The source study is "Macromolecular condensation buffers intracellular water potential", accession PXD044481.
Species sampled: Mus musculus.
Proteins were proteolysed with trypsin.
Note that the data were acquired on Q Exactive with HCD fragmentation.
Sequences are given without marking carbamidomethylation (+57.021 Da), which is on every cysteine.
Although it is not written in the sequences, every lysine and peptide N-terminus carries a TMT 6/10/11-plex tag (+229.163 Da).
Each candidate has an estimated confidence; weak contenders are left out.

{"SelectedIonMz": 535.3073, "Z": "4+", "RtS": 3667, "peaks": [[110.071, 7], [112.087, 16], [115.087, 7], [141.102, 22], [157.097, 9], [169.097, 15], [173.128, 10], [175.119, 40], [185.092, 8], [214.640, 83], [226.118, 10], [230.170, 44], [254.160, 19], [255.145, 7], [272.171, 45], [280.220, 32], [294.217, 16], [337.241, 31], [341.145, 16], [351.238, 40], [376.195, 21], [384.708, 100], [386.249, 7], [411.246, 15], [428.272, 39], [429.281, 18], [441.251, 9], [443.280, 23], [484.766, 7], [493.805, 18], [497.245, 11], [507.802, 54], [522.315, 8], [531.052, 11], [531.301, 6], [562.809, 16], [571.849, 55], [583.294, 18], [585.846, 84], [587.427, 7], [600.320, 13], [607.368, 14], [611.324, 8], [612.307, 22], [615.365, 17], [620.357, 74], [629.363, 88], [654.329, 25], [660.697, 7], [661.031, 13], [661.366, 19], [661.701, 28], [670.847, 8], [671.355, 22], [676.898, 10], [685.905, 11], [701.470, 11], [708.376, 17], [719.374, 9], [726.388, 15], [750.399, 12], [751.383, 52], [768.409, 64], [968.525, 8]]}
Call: KNPSEGVSLPAGDRPR
Reliability: almost certain, 99%
Alternatives: nothing close
Modifications: only the fixed ones; Molecular formula: C86[13C]8H158N26[15N]2O28; Calculated mass: 2137.2009 Da; Error: -0.4 ppm; Intensity explained: 78%; Bonds covered: 13 of 15; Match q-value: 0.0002; Protein: RNA polymerase II-associated protein 3 (Rpap3, Q9D706); Species: Mus musculus; Neutral mass: 2137.200 Da
Peak labels:
y7^2: 384.708
b8^2: 629.363
b7^2: 585.846
y3^2: 214.640
b8-H2O^2: 620.357
y7: 768.409
b5^2: 507.802
y7-NH3: 751.383
y2: 272.171
whole tag: 230.170
y1: 175.119
b2^2: 351.238
y3: 428.272
y6-NH3: 654.329
b4^2: 443.280
PA-CO internal: 141.102
y6: 671.355
y7-NH3^2: 376.195
y2-H2O: 254.160
y5-NH3: 583.294
b1^2: 294.217
y11^2: 562.809
PAGD internal: 341.145
imm R-NH3: 112.087
y3-NH3: 411.246
PA internal: 169.097
y5: 600.320
y7-H2O: 750.399
b2: 701.470
b9^2: 685.905
precursor-NH3^4: 531.052
PAGDR internal: 497.245
b9-H2O^2: 676.898
PAG internal: 226.118
y8^2: 441.251
y14^2: 719.374
GV internal: 157.097
y9: 968.525
PS internal: 185.092
y13^2: 670.847
y2-NH3: 255.145
b1: 587.427
y9^2: 484.766
precursor-NH3^4 isotope: 531.301